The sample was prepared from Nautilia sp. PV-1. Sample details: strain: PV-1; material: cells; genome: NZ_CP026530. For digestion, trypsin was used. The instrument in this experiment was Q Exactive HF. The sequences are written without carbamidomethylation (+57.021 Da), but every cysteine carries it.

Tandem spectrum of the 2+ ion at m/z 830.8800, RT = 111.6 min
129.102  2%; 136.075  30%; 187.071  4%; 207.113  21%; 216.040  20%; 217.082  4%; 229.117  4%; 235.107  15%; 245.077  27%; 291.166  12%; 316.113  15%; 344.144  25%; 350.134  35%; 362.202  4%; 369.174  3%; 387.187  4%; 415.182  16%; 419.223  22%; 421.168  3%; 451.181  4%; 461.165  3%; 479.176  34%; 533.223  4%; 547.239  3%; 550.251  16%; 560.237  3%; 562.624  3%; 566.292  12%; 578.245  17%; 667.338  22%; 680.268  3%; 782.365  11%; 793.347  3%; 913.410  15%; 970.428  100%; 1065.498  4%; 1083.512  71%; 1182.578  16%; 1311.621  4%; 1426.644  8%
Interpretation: YADEVIGMN(+0.98)TFGASGK
Confidence: high, 99%
Mods: deamidation on N9 | Chemical formula: C72H109N17O26S | Monoisotopic mass: 1659.7450 Da | Error: +0.2 ppm | Intensity explained: 93% | Backbone bonds with an ion: 12 of 15
Ions assigned:
y1-H2O: 129.102
imm. Y: 136.075
internal AD: 187.071
a2: 207.113
internal N(+0.98)T: 217.082
internal EV: 229.117
b2: 235.107
internal DE: 245.077
y3: 291.166
internal ADE: 316.113
internal DEV: 344.144
b3: 350.134
y4: 362.202
internal ADEV: 415.182
y5: 419.223
internal N(+0.98)TFG: 421.168
a4: 451.181
b4-H2O: 461.165
b4: 479.176
a5: 550.251
b5-H2O: 560.237
y6: 566.292
b5: 578.245
y7: 667.338
y8: 782.365
y9: 913.410
y10: 970.428
y11-H2O: 1065.498
y11: 1083.512
y12: 1182.578
y13: 1311.621
y14: 1426.644